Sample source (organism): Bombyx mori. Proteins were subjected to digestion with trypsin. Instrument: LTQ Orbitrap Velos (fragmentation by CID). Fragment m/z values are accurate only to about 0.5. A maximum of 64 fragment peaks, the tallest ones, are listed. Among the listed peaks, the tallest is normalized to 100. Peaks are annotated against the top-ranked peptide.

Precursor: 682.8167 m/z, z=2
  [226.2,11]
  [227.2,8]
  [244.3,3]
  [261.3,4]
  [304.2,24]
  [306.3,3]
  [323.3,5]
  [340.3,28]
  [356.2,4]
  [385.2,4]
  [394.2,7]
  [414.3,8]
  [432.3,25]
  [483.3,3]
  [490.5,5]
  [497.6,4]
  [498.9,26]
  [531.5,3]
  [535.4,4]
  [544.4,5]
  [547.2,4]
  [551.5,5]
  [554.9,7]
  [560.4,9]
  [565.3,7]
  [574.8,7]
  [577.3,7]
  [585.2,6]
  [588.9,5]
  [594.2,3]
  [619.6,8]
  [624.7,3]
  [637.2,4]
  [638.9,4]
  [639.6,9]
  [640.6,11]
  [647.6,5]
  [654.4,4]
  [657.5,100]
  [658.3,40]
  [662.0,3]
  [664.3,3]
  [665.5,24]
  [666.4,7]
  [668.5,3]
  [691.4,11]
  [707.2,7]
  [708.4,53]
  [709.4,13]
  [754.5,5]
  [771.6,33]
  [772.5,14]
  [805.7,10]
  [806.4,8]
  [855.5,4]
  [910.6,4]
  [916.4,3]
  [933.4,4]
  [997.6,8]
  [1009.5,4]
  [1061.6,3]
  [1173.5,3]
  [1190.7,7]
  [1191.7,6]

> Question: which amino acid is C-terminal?
R = arginine.

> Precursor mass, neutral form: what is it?
The value is 1363.619 Da, the product of (m/z − 1.00728) and 2.

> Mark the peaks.
| m/z | ion |
|---|---|
| 304.2 | y2 |
| 432.3 | y3 |
| 560.4 | y4 |
| 657.5 | y5 |
| 771.6 | y6 |
| 498.9 | y8(2+) |
| 708.4 | b6 |
| 933.4 | b8 |
| 1061.6 | b9 |
| 1190.7 | b10 |
| 414.3 | y3-H2O |
| 754.5 | y6-NH3 |
| 577.3 | b5-NH3 |
| 691.4 | b6-NH3 |
| 916.4 | b8-NH3 |
| 1173.5 | b10-NH3 |
| 658.3 | y5+i |
| 709.4 | b6+i |
| 772.5 | y6+i |
| 1191.7 | b10+i |

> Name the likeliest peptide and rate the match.
[-17.0265]-QQEPQNPQQER (prob. 0.99)